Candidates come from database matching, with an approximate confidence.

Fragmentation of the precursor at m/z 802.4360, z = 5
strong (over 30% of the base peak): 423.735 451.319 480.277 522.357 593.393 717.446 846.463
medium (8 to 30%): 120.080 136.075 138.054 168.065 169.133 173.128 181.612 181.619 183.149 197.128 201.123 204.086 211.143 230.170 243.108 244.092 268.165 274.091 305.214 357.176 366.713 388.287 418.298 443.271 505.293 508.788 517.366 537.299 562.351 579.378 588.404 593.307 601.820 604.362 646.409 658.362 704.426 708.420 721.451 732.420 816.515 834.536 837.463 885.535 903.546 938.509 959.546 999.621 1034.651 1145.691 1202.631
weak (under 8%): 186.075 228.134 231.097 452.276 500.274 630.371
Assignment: [TMTpro]-LVAEVSLQNPLPVALEGC[Carbamidomethyl]TFTVEGAGLTEEQK[TMTpro]
ID confidence: 90%
Not ruled out: none found
Monoisotopic mass: 4007.1422 Da
Explained intensity: 34%
Cleavages seen: 11 of 31
Species: Homo sapiens
Assigned peaks: {"451.319": "y1", "579.378": "y2", "708.420": "y3", "837.463": "y4", "938.509": "y5", "418.298": "b1", "517.366": "b2", "588.404": "b3", "717.446": "b4", "816.515": "b5", "903.546": "b6", "562.351": "y2-NH3", "885.535": "b6-H2O", "268.165": "internal PVA", "357.176": "internal VEGA", "120.080": "imm(F)", "305.214": "cleaved tag"}

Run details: Sampled organism(s): Homo sapiens. The sample: strain: RPE1; material: cells; tmt mix: wild type and Cdh1 mutant, barasertib and untreated. Digestion: trypsin. Fragmentation was carried out by HCD, with Orbitrap Eclipse as the instrument.